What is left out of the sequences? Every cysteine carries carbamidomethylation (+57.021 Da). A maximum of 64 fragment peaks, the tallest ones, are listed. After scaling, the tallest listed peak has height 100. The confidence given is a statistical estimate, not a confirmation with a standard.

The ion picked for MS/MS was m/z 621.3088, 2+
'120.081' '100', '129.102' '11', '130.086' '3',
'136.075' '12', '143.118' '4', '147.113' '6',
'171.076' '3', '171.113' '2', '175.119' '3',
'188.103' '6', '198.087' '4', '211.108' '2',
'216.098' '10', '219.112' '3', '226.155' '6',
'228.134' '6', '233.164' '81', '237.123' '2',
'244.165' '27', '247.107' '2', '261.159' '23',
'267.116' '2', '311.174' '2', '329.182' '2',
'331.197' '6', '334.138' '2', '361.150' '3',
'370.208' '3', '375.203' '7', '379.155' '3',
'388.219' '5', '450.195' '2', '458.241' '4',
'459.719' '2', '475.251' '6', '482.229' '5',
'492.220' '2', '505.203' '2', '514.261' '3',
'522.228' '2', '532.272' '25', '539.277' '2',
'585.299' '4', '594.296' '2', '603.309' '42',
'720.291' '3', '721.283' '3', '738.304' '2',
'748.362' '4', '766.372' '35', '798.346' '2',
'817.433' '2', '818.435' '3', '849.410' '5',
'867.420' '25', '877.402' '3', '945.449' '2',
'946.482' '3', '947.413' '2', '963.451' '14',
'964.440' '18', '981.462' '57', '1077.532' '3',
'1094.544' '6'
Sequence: FLNTYAGSGSPK (almost certain, 99%)
Elemental formula: C56H84N14O18 | Theoretical neutral mass: 1240.6088 Da | Precursor mass error: -4.6 ppm | Intensity explained: 89% | Bond coverage: 11 of 11 | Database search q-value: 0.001 | Measured neutral mass: 1240.603 Da
Peak assignments: {"y1": 147.113, "y2": 244.165, "y3": 331.197, "y4": 388.219, "y5": 475.251, "y6": 532.272, "y7": 603.309, "y8": 766.372, "y9": 867.420, "y10": 981.462, "y11": 1094.544, "b2": 261.159, "b3": 375.203, "y1-H2O": 129.102, "y1-NH3": 130.086, "y2-H2O": 226.155, "y4-H2O": 370.208, "y6-H2O": 514.261, "y7-H2O": 585.299, "y8-H2O": 748.362, "y9-H2O": 849.410, "y10-H2O": 963.451, "y10-NH3": 964.440, "y10-H2O(2+)": 482.229, "b4-H2O": 458.241, "a2": 233.164, "NT-CO internal": 188.103, "NT-H2O internal": 198.087, "NT internal": 216.098, "LN internal": 228.134, "LNT internal": 329.182, "NTYA internal": 450.195, "imm. F": 120.081, "imm. Y": 136.075}

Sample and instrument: The proteins had been digested by trypsin. Run on Q Exactive HF, fragmented with HCD.